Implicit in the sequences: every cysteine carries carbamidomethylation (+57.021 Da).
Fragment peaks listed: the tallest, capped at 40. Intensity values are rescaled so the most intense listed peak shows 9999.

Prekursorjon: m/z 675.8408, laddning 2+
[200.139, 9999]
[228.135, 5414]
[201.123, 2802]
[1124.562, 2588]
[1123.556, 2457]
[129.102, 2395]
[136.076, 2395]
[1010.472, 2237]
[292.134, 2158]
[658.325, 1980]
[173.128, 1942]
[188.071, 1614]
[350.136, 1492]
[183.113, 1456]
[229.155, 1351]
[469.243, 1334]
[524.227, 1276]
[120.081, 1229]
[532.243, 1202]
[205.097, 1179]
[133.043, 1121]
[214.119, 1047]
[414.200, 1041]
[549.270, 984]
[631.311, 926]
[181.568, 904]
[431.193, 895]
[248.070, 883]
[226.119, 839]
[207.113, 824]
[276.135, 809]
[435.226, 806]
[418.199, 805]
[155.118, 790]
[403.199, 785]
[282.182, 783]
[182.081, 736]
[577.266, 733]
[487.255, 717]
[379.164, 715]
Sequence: NILGTNTIMDKM - medium, 75% / another sequence or form - very low, 25%
Measured neutral mass: 1349.667 Da
Identified fragments:
[200.139, 9999] (a2)
[228.135, 5414] (b2)
[201.123, 2802] (?)
[1124.562, 2588] (y10 M+1)
[1123.556, 2457] (y10)
[129.102, 2395] (?)
[136.076, 2395] (?)
[1010.472, 2237] (y9)
[292.134, 2158] (?)
[658.325, 1980] (?)
[173.128, 1942] (?)
[188.071, 1614] (?)
[350.136, 1492] (?)
[183.113, 1456] (?)
[229.155, 1351] (?)
[469.243, 1334] (?)
[524.227, 1276] (y4)
[120.081, 1229] (?)
[532.243, 1202] (?)
[205.097, 1179] (?)
[133.043, 1121] (?)
[214.119, 1047] (?)
[414.200, 1041] (?)
[549.270, 984] (?)
[631.311, 926] (?)
[181.568, 904] (?)
[431.193, 895] (?)
[248.070, 883] (?)
[226.119, 839] (?)
[207.113, 824] (?)
[276.135, 809] (?)
[435.226, 806] (?)
[418.199, 805] (?)
[155.118, 790] (?)
[403.199, 785] (?)
[282.182, 783] (?)
[182.081, 736] (?)
[577.266, 733] (?)
[487.255, 717] (?)
[379.164, 715] (?)

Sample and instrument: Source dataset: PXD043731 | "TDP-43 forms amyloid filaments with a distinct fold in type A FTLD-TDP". Species: Homo sapiens. The proteins were cleaved with chymotrypsin. Mass spectrometer: Orbitrap Eclipse. Fragmentation method: HCD.